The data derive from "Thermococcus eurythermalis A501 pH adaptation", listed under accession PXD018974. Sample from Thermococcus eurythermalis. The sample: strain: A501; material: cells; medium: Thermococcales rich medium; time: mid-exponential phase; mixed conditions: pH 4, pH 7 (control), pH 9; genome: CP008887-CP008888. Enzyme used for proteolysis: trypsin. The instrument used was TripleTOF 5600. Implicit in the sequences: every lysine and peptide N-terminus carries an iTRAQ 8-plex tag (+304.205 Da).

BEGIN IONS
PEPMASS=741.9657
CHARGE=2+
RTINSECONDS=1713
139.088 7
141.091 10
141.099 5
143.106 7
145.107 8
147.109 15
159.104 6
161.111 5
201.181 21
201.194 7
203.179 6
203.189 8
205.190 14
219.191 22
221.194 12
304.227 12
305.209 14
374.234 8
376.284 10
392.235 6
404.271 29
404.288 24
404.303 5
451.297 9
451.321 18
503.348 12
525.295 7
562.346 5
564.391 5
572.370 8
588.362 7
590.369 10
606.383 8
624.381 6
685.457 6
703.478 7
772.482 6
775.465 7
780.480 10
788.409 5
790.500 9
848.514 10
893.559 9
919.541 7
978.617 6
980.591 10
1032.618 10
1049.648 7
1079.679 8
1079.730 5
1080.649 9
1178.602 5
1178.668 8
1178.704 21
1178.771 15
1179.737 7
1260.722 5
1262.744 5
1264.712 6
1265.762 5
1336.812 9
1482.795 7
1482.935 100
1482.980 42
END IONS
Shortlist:
* VVSLSLEK: confident
Elemental formula: C53[13C]14H119N15[15N]2O19; Precursor mass error: -7.4 ppm; Backbone bonds with an ion: 6 of 7; Taxon: Thermococcus eurythermalis; Measured neutral mass: 1481.917 Da; Residues whose order the peaks leave open: L6-E7
Peak identities: 451.321 y1 +K; 780.480 y4 +SLE; 893.559 y5 +L; 980.591 y6 +S; 1079.679 y7 +V; 404.288 b1 +V; 503.348 b2 +V; 590.369 b3 +S; 703.478 b4 +L; 790.500 b5 +S; 1032.618 b7 +LE; 562.346 y2-H2O; 572.370 b3-H2O; 685.457 b4-H2O; 772.482 b5-H2O; 376.284 a1; 1482.935 precursor; 305.209 intact tag